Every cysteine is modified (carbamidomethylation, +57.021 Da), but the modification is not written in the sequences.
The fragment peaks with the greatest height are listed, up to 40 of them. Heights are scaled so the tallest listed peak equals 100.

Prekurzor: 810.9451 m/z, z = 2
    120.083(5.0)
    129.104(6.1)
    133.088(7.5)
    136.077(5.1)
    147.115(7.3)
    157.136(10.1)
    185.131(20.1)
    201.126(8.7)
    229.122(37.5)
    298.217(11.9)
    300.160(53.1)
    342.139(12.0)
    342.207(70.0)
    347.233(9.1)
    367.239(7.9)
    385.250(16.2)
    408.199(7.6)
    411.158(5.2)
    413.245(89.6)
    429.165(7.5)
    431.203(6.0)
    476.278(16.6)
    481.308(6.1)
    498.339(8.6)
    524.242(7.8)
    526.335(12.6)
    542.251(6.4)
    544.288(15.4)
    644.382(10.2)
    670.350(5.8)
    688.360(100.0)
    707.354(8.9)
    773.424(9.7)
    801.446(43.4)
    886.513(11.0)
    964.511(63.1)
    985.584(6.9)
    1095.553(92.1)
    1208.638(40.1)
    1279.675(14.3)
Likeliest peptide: IDLAIMYLPDESIK
Estimated probability: 99%
Mods: none
Elemental formula: C74H121N15O23S
Share of listed intensity explained: 86%
Bonds covered: 10 of 13
Order taken from the database: I1-D2, P9-D10, S12-I13
Annotated peaks: 688.360 y6, 1095.553 y9, 413.245 b4, 342.207 b3, 964.511 y8, 300.160 internal DLA, 801.446 y7, 1208.638 y10, 229.122 b2, 185.131 internal LA, 476.278 y4, 385.250 a4, 1279.675 y11, 526.335 b5, 298.217 internal LAI, 157.136 internal LA-CO, 347.233 y3, 201.126 a2, 498.339 a5, 408.199 internal IMY, 429.165 internal PDES, 147.115 y1, 542.251 internal PDESI, 129.104 y1-H2O, 670.350 y6-H2O, 136.077 Y immonium

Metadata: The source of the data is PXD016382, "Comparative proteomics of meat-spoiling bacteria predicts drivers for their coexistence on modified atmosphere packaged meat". Sample conditions: material: bacterial cells; medium: meat simulation medium; time: exponential growth phase. Cleavage enzyme: trypsin. The peptide ions were fragmented by HCD; the mass spectrometer was Q Exactive HF-X.